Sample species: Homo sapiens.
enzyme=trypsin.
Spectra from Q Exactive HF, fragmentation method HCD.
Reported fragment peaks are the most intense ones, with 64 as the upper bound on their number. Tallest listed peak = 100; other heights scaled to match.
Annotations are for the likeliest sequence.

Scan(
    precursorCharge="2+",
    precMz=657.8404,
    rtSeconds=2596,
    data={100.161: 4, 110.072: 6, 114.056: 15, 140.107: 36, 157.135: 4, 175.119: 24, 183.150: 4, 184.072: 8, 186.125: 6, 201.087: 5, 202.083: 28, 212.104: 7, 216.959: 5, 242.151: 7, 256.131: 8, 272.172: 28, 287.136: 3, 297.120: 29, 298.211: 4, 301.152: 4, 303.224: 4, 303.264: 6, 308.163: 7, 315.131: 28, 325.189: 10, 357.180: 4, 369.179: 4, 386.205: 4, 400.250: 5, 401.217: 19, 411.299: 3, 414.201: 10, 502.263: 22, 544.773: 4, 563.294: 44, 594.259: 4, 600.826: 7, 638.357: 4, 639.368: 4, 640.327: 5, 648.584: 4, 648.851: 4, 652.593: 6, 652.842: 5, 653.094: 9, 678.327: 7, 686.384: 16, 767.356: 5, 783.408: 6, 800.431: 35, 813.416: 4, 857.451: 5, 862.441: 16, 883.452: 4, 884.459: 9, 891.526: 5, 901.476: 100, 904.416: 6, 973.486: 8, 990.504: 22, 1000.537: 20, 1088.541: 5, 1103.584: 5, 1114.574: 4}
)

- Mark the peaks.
  175.12 [y_1 +R]; 563.29 [y_4 +PQY]; 678.33 [y_5 +D]; 862.44 [y_6 +K(+56.03)]; 990.50 [y_7 +Q]; 1103.58 [y_8 +L]; 600.83 [y_9++ +P]; 212.10 [b_2 +NP]; 325.19 [b_3 +L]; 973.49 [y_7-NH3]; 308.16 [b_3-NH3]; 638.36 [internal-PLQK(+56.03)D]

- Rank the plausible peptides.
  NPLQK(+56.03)DPQYR, fairly confident, 90%

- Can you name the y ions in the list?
  y1, y4, y5, y6, y7, y8 and y9.

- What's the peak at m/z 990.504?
  For m/z 990.504, the assignment is y_7: the last 7 residues (QKDPQYR), charge 1+.

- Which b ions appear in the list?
  b2 and b3.

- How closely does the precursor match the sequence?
  Theory gives m/z 657.8437; the error is then -5.0 ppm.